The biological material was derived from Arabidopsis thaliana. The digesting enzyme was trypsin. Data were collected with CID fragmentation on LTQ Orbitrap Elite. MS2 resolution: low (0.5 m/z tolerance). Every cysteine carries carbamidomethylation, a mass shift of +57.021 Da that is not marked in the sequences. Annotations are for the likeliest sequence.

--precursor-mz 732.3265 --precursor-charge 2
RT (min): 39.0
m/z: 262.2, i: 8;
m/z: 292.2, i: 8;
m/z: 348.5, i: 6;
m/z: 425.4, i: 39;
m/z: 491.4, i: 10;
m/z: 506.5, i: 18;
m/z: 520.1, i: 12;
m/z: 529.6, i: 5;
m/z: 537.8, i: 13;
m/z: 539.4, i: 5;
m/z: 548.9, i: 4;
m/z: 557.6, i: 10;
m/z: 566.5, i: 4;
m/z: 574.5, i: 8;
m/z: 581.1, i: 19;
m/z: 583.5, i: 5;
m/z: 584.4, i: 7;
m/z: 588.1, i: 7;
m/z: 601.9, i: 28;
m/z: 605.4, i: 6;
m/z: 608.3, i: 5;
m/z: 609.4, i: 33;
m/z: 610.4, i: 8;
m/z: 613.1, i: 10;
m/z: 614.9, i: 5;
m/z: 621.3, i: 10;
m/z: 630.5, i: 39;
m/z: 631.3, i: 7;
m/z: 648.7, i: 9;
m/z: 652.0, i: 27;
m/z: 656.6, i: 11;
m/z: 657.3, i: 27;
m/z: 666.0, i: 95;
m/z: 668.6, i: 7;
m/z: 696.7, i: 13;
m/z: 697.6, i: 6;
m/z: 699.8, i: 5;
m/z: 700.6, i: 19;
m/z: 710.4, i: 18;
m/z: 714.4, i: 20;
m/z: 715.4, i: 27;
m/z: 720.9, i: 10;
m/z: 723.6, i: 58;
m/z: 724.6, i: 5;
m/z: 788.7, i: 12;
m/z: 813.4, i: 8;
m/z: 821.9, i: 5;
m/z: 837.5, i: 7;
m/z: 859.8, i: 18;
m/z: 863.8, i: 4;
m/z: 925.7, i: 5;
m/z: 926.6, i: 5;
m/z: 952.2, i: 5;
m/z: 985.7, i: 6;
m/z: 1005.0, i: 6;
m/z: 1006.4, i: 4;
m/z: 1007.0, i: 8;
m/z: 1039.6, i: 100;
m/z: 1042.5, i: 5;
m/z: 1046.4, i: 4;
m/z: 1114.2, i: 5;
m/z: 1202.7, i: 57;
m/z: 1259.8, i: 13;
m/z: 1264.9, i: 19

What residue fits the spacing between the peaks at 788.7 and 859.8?
The difference is 71.1, which corresponds to alanine (A), residue mass 71.0.

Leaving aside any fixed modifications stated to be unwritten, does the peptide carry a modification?
Yes, modified as follows: oxidation on M5.

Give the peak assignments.
y3 = 262.2, y4 = 425.4, b10^2 = 601.9, b5 = 605.4, b11^2 = 630.5, b12^2 = 666.0, prec-H2O^2 = 723.6, y7 = 788.7, b7 = 813.4, y8 = 859.8, b8 = 926.6, b9 = 1039.6, b10 = 1202.7, b11 = 1259.8, y11 = 1264.9

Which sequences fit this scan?
AQEEM[Oxidation]AHLLYGAD (confidence 0.99)

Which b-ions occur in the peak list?
b5, b7, b8, b9, b10, b11 and b12.

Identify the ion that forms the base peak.
m/z 1039.6: b9, the first 9 residues (AQEEMAHLL), charge 1+.